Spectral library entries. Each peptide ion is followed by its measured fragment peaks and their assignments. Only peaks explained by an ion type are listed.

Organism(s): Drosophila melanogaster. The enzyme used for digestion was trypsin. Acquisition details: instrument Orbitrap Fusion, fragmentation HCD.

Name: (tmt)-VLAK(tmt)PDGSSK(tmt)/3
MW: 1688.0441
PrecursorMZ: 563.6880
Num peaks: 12
230.170 100 intact tag
301.243 13 a1
329.238 20 b1
376.275 44 y1
435.812 11 b4++
442.322 13 b2
463.307 5 y2
513.359 9 b3
541.852 20 b6++
607.361 38 y4
680.914 7 y9++
819.440 35 y6
Est. probability: 99%